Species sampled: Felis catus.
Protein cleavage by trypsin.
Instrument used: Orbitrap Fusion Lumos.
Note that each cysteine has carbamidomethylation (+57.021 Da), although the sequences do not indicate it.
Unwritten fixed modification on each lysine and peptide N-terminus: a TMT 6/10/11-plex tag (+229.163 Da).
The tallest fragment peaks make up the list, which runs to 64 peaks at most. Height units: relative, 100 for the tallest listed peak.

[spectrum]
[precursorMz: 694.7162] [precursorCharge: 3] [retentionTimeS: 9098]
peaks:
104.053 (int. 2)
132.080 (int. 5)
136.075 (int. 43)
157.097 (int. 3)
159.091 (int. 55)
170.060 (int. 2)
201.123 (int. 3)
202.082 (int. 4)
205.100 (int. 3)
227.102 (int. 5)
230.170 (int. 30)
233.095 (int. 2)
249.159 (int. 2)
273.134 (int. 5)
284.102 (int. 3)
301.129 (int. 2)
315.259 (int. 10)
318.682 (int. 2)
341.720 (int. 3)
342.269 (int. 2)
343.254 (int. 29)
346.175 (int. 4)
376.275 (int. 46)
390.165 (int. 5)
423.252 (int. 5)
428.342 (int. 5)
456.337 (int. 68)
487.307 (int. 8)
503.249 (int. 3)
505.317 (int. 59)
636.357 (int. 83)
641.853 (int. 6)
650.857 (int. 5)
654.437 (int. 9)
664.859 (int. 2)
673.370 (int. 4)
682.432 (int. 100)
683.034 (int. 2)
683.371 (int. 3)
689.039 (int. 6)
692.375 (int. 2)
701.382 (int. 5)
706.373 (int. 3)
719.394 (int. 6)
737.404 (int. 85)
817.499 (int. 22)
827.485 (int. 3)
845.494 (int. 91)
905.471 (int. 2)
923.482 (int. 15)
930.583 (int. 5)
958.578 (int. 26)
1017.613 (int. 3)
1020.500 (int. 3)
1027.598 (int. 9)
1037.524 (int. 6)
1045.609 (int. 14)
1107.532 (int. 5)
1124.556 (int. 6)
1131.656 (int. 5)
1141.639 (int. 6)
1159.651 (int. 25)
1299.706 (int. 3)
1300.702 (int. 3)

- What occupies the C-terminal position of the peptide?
  K (lysine).

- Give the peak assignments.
  376.275  y1+ +K
505.317  y2+ +E
636.357  y3+ +M
318.682  y3++
737.404  y4+ +T
923.482  y5+ +W
1037.524  y6+ +N
1124.556  y7+ +S
343.254  b1+ +I
456.337  b2+ +L
682.432  b4+ +PE
845.494  b5+ +Y
958.578  b6+ +L
1045.609  b7+ +S
1159.651  b8+ +N
487.307  y2-H2O+
719.394  y4-H2O+
905.471  y5-H2O+
1020.500  y6-NH3+
1107.532  y7-NH3+
827.485  b5-H2O+
1027.598  b7-H2O+
1141.639  b8-H2O+
315.259  a1+
428.342  a2+
654.437  a4+
817.499  a5+
930.583  a6+
1017.613  a7+
1131.656  a8+
689.039  precursor-NH3+++
201.123  int LS
202.082  int SN
205.100  int TM-CO
227.102  int PE
233.095  int TM
273.134  int NW-CO
301.129  int NW
390.165  int PEY
503.249  int LPEY
104.053  immonium M
136.075  immonium Y
159.091  immonium W
230.170  intact tag

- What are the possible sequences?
  ILPEYLSNWTMEK
Confidence in the match: almost certain